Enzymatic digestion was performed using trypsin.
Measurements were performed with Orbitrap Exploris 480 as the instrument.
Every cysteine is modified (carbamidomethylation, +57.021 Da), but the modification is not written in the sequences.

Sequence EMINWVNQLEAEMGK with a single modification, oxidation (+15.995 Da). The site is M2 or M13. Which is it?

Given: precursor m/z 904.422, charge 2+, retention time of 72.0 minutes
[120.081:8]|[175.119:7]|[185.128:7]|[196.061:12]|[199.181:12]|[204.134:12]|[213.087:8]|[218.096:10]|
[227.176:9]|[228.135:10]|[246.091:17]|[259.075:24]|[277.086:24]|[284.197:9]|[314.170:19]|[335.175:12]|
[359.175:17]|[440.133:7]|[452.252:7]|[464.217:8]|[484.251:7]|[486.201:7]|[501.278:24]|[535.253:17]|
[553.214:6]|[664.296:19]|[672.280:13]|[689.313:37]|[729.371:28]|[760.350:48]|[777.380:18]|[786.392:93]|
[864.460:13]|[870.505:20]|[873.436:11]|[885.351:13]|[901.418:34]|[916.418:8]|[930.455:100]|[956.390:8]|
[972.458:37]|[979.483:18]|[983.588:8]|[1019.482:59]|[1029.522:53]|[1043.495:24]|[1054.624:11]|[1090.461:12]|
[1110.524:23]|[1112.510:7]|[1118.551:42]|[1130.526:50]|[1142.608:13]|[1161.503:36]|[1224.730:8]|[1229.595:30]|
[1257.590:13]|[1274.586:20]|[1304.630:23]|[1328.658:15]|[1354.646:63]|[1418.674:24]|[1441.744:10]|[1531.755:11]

The ion evidence from y9+ at 1019.482, y10+ at 1118.551 and y12+ at 1418.674 matches a modified M2 and not a modification on M13. Site: M2. Peptide: EM(+15.99)INWVNQLEAEMGK.

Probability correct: 99%
Matched peaks: y9+ = 1019.482, y7-NH3+ = 760.350, y10+ = 1118.551, y12+ = 1418.674, b2+ = 277.086, b2-H2O+ = 259.075, y11+ = 1304.630, int. LEA = 314.170, y6+ = 664.296, y7+ = 777.380, y5+ = 535.253, b5-H2O+ = 672.280, y3+ = 335.175, y2+ = 204.134, y13+ = 1531.755, y4+ = 464.217, b2-CH4SO+ = 213.087, b4-H2O+ = 486.201